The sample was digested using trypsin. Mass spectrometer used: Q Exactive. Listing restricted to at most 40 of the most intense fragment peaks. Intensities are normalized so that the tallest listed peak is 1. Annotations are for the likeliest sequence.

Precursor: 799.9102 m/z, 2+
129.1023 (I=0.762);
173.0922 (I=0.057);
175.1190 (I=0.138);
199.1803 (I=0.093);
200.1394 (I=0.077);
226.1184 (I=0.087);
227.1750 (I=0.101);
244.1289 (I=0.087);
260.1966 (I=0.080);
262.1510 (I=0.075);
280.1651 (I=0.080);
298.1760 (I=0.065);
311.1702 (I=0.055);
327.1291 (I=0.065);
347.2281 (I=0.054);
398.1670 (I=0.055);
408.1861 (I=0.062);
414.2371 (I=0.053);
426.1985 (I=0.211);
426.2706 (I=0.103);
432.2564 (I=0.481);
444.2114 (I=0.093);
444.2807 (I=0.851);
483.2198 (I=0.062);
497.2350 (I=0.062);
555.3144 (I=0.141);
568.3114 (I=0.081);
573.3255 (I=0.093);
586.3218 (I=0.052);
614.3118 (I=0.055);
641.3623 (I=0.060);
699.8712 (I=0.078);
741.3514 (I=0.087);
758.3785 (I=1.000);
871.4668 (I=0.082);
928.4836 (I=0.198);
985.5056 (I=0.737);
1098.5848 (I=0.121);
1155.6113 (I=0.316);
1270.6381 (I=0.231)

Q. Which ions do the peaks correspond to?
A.
- 175.12: y1 +R
- 262.15: y2 +S
- 432.26: y4 +AV
- 758.38: y7 +PND
- 871.47: y8 +I
- 928.48: y9 +G
- 985.51: y10 +G
- 1098.58: y11 +L
- 1155.61: y12 +G
- 1270.64: y13 +D
- 699.87: y14++ +K
- 444.21: b4
- 614.31: b6 +GL
- 741.35: y7-NH3
- 311.17: b3-H2O
- 426.20: b4-H2O
- 483.22: b5-H2O
- 173.09: a2
- 586.32: a6
- 200.14: internal-AK
- 244.13: internal-KD
- 327.13: internal-PND
- 398.17: internal-PNDA
- 414.24: internal-KDGL
- 497.24: internal-PNDAV

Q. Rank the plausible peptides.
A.
- EAKDGLGGIPNDAVSR 99%

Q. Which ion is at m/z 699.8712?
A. The annotation at m/z 699.8712 is y14++, which stands for the last 14 residues (KDGLGGIPNDAVSR), charge 2+.

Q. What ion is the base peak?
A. You are looking at y7 at m/z 758.3785, which corresponds to the last 7 residues (PNDAVSR), charge 1+.

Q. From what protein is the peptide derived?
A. Uncharacterized protein (AA0117_g7294, A0A177DGM9, Alternaria alternata), residues 81 to 96.